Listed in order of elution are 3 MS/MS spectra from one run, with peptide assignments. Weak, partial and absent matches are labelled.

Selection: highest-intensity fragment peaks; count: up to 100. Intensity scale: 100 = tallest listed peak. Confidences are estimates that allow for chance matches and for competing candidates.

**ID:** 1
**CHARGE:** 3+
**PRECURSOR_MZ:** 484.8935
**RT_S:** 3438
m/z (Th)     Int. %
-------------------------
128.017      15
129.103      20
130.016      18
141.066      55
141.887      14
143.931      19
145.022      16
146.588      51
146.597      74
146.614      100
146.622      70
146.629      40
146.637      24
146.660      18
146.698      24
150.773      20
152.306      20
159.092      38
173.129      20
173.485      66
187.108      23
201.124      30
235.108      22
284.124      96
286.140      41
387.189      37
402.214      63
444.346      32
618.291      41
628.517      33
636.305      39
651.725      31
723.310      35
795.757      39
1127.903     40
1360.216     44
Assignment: none found

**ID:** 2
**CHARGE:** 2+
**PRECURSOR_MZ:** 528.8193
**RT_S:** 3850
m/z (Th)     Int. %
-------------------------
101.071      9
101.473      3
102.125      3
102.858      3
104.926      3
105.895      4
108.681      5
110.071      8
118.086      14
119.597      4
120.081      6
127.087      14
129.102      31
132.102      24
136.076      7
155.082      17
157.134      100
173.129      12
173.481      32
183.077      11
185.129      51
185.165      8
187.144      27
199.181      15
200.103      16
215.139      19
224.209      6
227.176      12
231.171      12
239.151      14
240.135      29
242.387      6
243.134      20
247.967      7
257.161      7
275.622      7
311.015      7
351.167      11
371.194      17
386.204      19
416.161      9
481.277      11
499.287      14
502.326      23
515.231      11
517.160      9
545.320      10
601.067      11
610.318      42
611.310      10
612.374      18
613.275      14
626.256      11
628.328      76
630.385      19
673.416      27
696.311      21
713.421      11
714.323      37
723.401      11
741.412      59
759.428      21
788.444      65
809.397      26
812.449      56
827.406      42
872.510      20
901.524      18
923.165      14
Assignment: KQELLEALL [high, 98%]
Formula: C48H85N11O15
Precursor mass error: +1.3 ppm
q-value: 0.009
Source protein: Dystonin (DST, Q03001)
Protein positions: 7036-7044
Protein's organism: Homo sapiens
Explained peaks: 101.071: imm. Q, 132.102: y1, 227.176: y2-H2O, 239.151: b2-H2O, 240.135: b2-NH3, 257.161: b2, 386.204: b3, 481.277: b4-H2O, 499.287: b4, 612.374: b5, 713.421: a6, 723.401: b6-H2O, 741.412: b6, 812.449: b7

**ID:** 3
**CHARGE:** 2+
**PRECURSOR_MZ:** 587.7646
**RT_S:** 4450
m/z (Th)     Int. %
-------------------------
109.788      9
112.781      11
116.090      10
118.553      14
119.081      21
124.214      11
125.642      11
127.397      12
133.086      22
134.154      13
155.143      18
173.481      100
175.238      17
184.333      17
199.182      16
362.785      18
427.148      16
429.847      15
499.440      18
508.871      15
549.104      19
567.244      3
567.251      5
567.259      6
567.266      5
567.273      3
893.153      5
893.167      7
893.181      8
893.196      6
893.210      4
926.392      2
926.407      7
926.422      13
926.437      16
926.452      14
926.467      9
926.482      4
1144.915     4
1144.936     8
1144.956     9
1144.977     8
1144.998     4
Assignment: no reliable match

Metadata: Sample: Homo sapiens. Conditions of this sample: run type: fraction series; strain: SK-N-MC expressing HLA-A*02:01; material: cells; health: Ewing sarcoma; treatment: untreated; extract: HLA class I peptides (bb7.2 immunoprecipitation); fraction: 2. Measurement was carried out with no protease digestion. Instrument: Orbitrap Fusion.